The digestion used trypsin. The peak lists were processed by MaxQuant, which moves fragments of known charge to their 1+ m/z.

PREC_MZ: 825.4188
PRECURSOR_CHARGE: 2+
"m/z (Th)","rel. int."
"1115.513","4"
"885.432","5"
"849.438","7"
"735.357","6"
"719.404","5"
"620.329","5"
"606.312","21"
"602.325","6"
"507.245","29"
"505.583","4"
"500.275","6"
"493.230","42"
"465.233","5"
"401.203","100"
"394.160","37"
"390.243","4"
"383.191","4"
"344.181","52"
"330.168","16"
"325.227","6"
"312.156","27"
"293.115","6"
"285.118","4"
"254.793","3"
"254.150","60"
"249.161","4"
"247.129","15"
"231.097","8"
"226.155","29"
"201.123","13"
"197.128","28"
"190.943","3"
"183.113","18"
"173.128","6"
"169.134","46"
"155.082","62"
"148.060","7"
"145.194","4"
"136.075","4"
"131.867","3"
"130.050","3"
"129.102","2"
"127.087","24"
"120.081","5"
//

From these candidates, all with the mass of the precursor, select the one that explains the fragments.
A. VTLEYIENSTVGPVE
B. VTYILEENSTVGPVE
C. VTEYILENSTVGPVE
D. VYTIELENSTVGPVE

The answer is C.

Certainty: 99%
Peak labels: 148.060 (y1); 247.129 (y2); 344.181 (y3); 401.203 (y4); 500.275 (y5); 201.123 (b2); 330.168 (b3); 493.230 (b4); 606.312 (b5); 719.404 (b6); 130.050 (y1-H2O); 383.191 (y4-H2O); 183.113 (b2-H2O); 312.156 (b3-H2O); 173.128 (a2); 465.233 (a4); 127.087 (int GP-CO); 155.082 (int GP); 169.134 (int PV-CO); 197.128 (int PV); 231.097 (int TE); 254.150 (int VGP); 293.115 (int EY); 394.160 (int TEY); 507.245 (int TEYI); 136.075 (imm. Y)